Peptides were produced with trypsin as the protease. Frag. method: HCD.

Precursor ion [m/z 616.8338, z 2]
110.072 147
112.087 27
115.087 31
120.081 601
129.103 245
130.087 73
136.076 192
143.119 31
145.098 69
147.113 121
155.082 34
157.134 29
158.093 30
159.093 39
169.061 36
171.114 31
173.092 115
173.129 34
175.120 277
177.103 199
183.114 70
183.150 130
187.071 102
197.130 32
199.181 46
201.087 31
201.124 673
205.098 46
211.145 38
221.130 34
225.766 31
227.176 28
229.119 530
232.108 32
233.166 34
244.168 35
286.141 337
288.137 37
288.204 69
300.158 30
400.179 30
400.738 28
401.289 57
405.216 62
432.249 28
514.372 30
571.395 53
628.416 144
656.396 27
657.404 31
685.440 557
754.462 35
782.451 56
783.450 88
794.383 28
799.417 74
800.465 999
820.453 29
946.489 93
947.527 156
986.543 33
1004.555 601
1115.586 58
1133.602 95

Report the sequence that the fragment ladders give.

At charge 2+, a precursor m/z of 616.8338 gives a neutral mass of 1231.653 Da.

The y series is read from the C-terminus and starts from water plus a proton (19.018):
y1 175.120: +156.102 = R
y2 288.204: +113.084 = L/I
y3 401.289: +113.085 = L/I
y4 514.372: +113.083 = L/I
y5 571.395: +57.023 = G
y6 628.416: +57.021 = G
y7 685.440: +57.024 = G
y8 800.465: +115.025 = a mass that would fit D
y9 947.527: +147.062 = F
y10 1004.555: +57.028 = G
y11 1133.602: +129.047 = E
Beyond the last y ion, up to the whole peptide (MH+): 99.06 = V

b fragments, read from the N-terminus, starting with one proton (1.007):
b2 229.119: +228.112 = a gap (could be D + L/I, or E + V, or M + P, in either order)
b3 286.141: +57.022 = G

Combined: VEGF(115.025 Da)GGGLLLR. These steps give only the mass of each gap. Any L could be I.

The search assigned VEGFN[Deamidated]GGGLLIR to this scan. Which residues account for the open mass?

N[Deamidated] weighs 115.027, for the gap of 115.025.
Its calculated mass is 1231.656 Da, and the precursor gives 1231.653.

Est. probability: 0.99
Explained peaks: immonium R-NH3 112.087, immonium F 120.081, int GL-CO 143.119, y1-NH3 158.093, int EG-H2O 169.061, int GL 171.114, y1 175.120, int GF-CO 177.103, int EG 187.071, int LL-CO 199.181, a2 201.124, int GF 205.098, int LL 227.176, b2 229.119, b3 286.141, y2 288.204, y8++ 400.738, y3 401.289, y4 514.372, y5 571.395, y6 628.416, y7 685.440, y8 800.465, y9 947.527, y10 1004.555, y11-H2O 1115.586, y11 1133.602